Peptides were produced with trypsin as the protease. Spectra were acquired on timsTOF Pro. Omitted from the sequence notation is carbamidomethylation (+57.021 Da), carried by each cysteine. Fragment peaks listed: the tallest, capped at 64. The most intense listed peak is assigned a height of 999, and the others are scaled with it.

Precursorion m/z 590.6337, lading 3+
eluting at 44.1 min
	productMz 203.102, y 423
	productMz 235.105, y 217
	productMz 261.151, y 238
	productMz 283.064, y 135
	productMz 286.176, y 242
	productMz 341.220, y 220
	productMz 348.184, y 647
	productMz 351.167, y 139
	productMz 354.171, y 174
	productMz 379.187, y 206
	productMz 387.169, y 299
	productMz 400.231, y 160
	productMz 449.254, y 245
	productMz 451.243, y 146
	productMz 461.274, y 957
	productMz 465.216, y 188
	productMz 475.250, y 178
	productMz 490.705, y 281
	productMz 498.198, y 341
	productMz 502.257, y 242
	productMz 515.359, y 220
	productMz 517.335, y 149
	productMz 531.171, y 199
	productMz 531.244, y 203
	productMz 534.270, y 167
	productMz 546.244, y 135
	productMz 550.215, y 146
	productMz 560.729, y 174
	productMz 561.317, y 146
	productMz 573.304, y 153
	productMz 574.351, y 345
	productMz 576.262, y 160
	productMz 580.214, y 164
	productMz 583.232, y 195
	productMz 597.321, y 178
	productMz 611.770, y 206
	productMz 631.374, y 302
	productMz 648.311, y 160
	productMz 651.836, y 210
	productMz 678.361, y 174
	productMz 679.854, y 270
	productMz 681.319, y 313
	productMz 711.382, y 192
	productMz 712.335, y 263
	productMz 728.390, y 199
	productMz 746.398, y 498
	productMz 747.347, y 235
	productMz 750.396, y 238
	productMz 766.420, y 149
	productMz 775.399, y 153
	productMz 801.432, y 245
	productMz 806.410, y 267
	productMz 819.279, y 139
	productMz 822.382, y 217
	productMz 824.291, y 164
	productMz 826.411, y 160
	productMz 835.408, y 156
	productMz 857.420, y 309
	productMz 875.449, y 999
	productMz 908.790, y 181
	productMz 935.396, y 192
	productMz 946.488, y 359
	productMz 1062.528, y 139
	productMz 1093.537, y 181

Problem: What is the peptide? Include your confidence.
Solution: TIYAFDLAEDGLLSNK - firm, 99%

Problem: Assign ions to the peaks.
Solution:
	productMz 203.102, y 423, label unknown
	productMz 235.105, y 217, label unknown
	productMz 261.151, y 238, label y2
	productMz 283.064, y 135, label unknown
	productMz 286.176, y 242, label unknown
	productMz 341.220, y 220, label unknown
	productMz 348.184, y 647, label y3
	productMz 351.167, y 139, label unknown
	productMz 354.171, y 174, label unknown
	productMz 379.187, y 206, label unknown
	productMz 387.169, y 299, label unknown
	productMz 400.231, y 160, label unknown
	productMz 449.254, y 245, label unknown
	productMz 451.243, y 146, label unknown
	productMz 461.274, y 957, label y4
	productMz 465.216, y 188, label unknown
	productMz 475.250, y 178, label unknown
	productMz 490.705, y 281, label unknown
	productMz 498.198, y 341, label unknown
	productMz 502.257, y 242, label unknown
	productMz 515.359, y 220, label unknown
	productMz 517.335, y 149, label unknown
	productMz 531.171, y 199, label unknown
	productMz 531.244, y 203, label unknown
	productMz 534.270, y 167, label unknown
	productMz 546.244, y 135, label unknown
	productMz 550.215, y 146, label unknown
	productMz 560.729, y 174, label unknown
	productMz 561.317, y 146, label unknown
	productMz 573.304, y 153, label unknown
	productMz 574.351, y 345, label y5
	productMz 576.262, y 160, label unknown
	productMz 580.214, y 164, label unknown
	productMz 583.232, y 195, label unknown
	productMz 597.321, y 178, label unknown
	productMz 611.770, y 206, label unknown
	productMz 631.374, y 302, label y6
	productMz 648.311, y 160, label unknown
	productMz 651.836, y 210, label unknown
	productMz 678.361, y 174, label unknown
	productMz 679.854, y 270, label unknown
	productMz 681.319, y 313, label unknown
	productMz 711.382, y 192, label unknown
	productMz 712.335, y 263, label unknown
	productMz 728.390, y 199, label y7-H2O
	productMz 746.398, y 498, label y7
	productMz 747.347, y 235, label unknown
	productMz 750.396, y 238, label unknown
	productMz 766.420, y 149, label unknown
	productMz 775.399, y 153, label unknown
	productMz 801.432, y 245, label unknown
	productMz 806.410, y 267, label b7-H2O
	productMz 819.279, y 139, label unknown
	productMz 822.382, y 217, label unknown
	productMz 824.291, y 164, label unknown
	productMz 826.411, y 160, label y15-NH3^2+
	productMz 835.408, y 156, label unknown
	productMz 857.420, y 309, label y8-H2O
	productMz 875.449, y 999, label y8
	productMz 908.790, y 181, label unknown
	productMz 935.396, y 192, label unknown
	productMz 946.488, y 359, label y9
	productMz 1062.528, y 139, label unknown
	productMz 1093.537, y 181, label unknown

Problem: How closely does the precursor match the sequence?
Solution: Calculated m/z: 590.6367; error: -5.1 ppm.